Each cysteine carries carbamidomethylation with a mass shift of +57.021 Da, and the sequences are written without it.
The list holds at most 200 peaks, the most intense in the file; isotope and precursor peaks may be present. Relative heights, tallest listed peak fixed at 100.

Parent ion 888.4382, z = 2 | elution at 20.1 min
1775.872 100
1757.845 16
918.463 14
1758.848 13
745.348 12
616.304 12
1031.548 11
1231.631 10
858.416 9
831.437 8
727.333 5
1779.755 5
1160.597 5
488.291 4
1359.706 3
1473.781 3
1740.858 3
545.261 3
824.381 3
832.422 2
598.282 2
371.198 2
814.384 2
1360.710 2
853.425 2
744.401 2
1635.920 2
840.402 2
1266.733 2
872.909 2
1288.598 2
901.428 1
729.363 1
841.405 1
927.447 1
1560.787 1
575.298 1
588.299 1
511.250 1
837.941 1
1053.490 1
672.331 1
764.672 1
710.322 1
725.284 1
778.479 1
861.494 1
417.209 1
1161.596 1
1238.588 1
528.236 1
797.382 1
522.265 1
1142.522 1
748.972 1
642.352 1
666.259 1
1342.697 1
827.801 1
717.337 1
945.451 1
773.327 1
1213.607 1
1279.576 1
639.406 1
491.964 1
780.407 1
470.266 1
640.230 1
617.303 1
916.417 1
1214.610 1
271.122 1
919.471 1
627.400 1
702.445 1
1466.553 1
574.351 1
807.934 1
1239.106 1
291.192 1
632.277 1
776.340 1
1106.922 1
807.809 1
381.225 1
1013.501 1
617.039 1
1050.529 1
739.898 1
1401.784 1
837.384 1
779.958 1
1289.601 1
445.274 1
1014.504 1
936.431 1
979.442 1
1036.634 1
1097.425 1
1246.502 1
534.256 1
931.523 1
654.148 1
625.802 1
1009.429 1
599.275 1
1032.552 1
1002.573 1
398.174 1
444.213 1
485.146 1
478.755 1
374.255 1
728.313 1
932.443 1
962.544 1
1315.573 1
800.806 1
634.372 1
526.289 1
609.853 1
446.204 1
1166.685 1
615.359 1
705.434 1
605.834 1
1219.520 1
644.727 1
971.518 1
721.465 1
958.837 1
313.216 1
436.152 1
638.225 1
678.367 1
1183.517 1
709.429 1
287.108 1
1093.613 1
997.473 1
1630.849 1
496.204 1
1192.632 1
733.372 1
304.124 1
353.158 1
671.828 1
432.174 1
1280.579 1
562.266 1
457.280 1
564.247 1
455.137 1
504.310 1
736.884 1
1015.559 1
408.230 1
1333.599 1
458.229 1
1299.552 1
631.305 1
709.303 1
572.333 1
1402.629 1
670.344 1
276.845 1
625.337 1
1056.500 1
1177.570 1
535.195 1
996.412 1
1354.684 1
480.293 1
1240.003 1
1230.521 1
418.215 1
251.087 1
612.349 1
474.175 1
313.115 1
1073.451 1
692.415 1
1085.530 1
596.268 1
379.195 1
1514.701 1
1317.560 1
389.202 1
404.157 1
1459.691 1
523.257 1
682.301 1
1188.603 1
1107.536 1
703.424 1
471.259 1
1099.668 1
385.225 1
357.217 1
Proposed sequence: ESSLQAELSSQQNQVK
ID confidence: 99%
PTMs: none; Calculated mass: 1774.8697 Da; Share of listed intensity explained: 34%; Neutral mass: 1774.862 Da; Residues whose order the peaks leave open: E1-S2, Q14-K16
What each peak is:
mz,ion
357.217,y(3)-NH3
471.259,y(4)-NH3
488.291,y(4)
528.236,b(5)-NH3
545.261,b(5)
588.299,a(6)
598.282,b(6)-H2O
599.275,b(6)-NH3
616.304,b(6)
617.303,b(6) isotope
671.828,y(12)-NH3++
727.333,b(7)-H2O
728.313,b(7)-NH3
736.884,y(13)++
744.401,y(6)
745.348,b(7)
780.407,y(14)++
831.437,y(7)
840.402,b(8)-H2O
841.405,b(8)-H2O isotope
858.416,b(8)
901.428,y(8)-NH3
918.463,y(8)
919.471,y(8) isotope
927.447,b(9)-H2O
945.451,b(9)
1031.548,y(9)
1032.552,y(9) isotope
1142.522,b(11)-H2O
1160.597,y(10)
1161.596,y(10) isotope
1213.607,y(11)-H2O
1214.610,y(11)-H2O isotope
1231.631,y(11)
1288.598,b(12)
1289.601,b(12) isotope
1359.706,y(12)
1360.710,y(12) isotope
1402.629,b(13)

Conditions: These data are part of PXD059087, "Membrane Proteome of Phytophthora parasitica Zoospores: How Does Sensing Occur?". The specimen is from Phytophthora nicotianae. The sample: material: zoospore cell body membrane fraction; time: zoospore stage; medium: V8 liquid medium, then 2% water agar for 7 days, zoospores released in water; extract: membrane-enriched (Mem-PER), SDS-PAGE gel band in-gel tryptic digest. Proteolysis was carried out with trypsin. Acquisition instrument: timsTOF Pro.